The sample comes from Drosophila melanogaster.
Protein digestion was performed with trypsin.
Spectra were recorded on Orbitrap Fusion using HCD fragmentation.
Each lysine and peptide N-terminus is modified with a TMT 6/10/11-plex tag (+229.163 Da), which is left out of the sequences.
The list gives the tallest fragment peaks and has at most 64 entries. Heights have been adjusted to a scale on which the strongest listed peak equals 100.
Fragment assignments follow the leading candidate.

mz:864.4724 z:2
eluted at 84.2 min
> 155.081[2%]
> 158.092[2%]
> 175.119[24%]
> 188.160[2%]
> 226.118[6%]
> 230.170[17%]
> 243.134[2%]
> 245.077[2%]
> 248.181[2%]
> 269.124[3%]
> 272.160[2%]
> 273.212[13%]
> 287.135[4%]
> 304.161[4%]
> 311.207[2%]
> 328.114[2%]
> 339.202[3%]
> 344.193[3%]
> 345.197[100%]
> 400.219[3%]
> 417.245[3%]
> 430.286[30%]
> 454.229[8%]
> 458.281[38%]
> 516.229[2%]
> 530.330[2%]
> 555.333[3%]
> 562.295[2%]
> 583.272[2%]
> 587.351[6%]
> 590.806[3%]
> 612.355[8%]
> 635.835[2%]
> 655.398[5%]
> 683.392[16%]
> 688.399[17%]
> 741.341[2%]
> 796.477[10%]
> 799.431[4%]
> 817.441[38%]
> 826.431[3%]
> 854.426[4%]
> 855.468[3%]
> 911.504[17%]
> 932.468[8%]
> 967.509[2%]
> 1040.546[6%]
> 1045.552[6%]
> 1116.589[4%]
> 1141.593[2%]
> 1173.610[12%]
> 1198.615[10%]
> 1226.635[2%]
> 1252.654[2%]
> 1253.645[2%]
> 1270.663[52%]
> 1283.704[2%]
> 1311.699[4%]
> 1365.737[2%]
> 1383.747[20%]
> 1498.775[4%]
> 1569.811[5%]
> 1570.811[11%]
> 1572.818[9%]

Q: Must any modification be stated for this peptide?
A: No.

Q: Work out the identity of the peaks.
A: y1 (175.119), y2 (304.161), y3 (417.245), y4 (530.330), y5 (587.351), y6 (688.399), y7 (817.441), y8 (932.468), y9 (1045.552), y10 (1116.589), y11 (1173.610), y12 (1270.663), y12^2 (635.835), y13 (1383.747), b1 (345.197), b2 (458.281), b3 (555.333), b4 (612.355), b5 (683.392), b6 (796.477), b7 (911.504), b8 (1040.546), b9 (1141.593), b10 (1198.615), b11 (1311.699), y1-NH3 (158.092), y2-NH3 (287.135), y3-NH3 (400.219), y7-H2O (799.431), y12-H2O (1252.654), y12-NH3 (1253.645), y13-H2O (1365.737), a2 (430.286), a5 (655.398), a11 (1283.704), prec-H2O^2 (855.468), internal-PG (155.081), internal-PGA (226.118), internal-IE (243.134), internal-DE (245.077), internal-TGL (272.160), internal-LPGA (339.202), internal-PGALD (454.229), internal-PGALDE (583.272), intact tag (230.170)

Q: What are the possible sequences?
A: DLPGALDETGLIER, probability 0.99

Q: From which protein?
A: ADP-ribosylation factor-like protein 8 (Arl8, Q9VHV5), residues 133 to 146.

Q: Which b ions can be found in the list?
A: b1, b2, b3, b4, b5, b6, b7, b8, b9, b10 and b11.